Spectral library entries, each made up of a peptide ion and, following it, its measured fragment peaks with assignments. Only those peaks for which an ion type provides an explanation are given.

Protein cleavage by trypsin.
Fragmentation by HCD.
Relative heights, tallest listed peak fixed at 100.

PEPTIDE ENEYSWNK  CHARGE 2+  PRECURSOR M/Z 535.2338
84.045 100 <imm E-H2O>,
84.081 45 <imm K-NH3>,
87.056 32 <imm N>,
102.055 90 <a1>,
129.102 73 <y1-H2O>,
130.087 24 <y1-NH3>,
136.076 72 <imm Y>,
147.113 44 <y1>,
159.092 33 <imm W>,
216.098 12 <a2>,
226.082 61 <b2-H2O>,
227.066 7 <b2-NH3>,
244.092 20 <b2>,
244.129 23 <y2-NH3>,
246.123 14 <internal SW-CO>,
261.156 77 <y2>,
274.119 23 <internal SW>,
301.130 8 <internal WN>,
355.125 28 <b3-H2O>,
388.160 6 <internal SWN>,
430.208 7 <y3-NH3>,
447.235 30 <y3>,
697.331 30 <y5>,
808.368 7 <y6-H2O>,
826.371 15 <y6>
Assignment confidence: 99%